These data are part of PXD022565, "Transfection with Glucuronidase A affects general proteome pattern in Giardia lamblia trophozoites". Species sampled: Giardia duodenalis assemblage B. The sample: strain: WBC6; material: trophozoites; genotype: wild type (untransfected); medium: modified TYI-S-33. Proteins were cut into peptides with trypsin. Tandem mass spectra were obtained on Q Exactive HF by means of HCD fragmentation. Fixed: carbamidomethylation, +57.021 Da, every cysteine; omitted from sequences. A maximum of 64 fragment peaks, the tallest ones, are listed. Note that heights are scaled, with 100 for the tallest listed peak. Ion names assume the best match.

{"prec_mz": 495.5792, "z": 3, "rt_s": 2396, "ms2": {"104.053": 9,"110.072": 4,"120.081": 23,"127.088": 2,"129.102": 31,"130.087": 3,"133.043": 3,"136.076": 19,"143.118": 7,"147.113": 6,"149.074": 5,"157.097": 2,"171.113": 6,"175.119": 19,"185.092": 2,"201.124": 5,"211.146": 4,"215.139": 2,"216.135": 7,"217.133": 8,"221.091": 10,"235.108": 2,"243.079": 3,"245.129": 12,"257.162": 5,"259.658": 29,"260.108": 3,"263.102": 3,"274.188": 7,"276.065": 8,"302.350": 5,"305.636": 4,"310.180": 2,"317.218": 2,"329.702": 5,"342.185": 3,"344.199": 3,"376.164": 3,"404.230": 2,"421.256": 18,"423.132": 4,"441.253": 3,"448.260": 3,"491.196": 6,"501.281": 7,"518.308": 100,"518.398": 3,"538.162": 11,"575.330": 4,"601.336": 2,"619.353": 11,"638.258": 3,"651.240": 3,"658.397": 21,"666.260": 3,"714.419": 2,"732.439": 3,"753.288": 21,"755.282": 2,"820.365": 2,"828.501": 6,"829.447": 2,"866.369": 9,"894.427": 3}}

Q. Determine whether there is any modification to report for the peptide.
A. No, nothing to report.

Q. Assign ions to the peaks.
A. 175.12 = y1 | 274.19 = y2 | 421.26 = y3 | 518.31 = y4 | 259.66 = y4²⁺ | 619.35 = y5 | 310.18 = y5²⁺ | 732.44 = y6 | 216.14 = b2 | 376.16 = b3 | 491.20 = b4 | 638.26 = b5 | 753.29 = b6 | 866.37 = b7 | 257.16 = y2-NH3 | 404.23 = y3-NH3 | 501.28 = y4-NH3 | 215.14 = int. LT | 217.13 = int. PF-CO | 235.11 = int. DF-CO | 245.13 = int. PF | 263.10 = int. DF | 276.07 = int. CD | 344.20 = int. PFV | 423.13 = int. CDF | 538.16 = int. CDFD | 120.08 = imm F | 133.04 = imm C(cam)

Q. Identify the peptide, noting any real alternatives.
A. SKCDFDLTPFVR
Reliability: 99%
Other candidates: none found
Likely interfering peptide: YGLPLMVAK (2+), giving 147.11 = y1 | 221.09 = b2 | 317.22 = y3 | 448.26 = y4 | 658.40 = y6 | 828.50 = y8